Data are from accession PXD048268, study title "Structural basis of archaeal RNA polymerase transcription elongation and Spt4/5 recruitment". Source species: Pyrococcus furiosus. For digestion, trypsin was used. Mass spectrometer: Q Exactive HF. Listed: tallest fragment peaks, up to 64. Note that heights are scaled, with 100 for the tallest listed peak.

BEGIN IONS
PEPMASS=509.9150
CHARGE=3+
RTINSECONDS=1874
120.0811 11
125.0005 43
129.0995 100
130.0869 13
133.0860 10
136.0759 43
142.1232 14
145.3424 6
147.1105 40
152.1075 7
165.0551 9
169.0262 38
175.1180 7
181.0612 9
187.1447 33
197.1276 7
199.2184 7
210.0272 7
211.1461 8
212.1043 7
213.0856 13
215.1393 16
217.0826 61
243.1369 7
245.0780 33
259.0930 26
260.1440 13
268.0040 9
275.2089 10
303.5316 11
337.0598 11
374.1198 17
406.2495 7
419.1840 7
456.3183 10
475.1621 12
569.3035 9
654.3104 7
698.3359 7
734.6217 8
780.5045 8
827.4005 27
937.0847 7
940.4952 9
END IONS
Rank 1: LTDEEIEEYMKK
Match probability: 99%
Not ruled out: none in contention
Modifications: none | Elemental formula: C66H106N14O25S | Calculated mass: 1526.7174 Da | Error: +3.8 ppm | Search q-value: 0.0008 | Precursor neutral mass: 1526.723 Da | Residues whose order the peaks leave open: L1-T2, D3-E5, E7-Y9
Ions assigned: y1-NH3 at 130.0869; imm Y at 136.0759; y1 at 147.1105; a2 at 187.1447; b2-H2O at 197.1276; b2 at 215.1393; y2 at 275.2089; internal DEE at 374.1198; y3 at 406.2495; y6 at 827.4005; y7 at 940.4952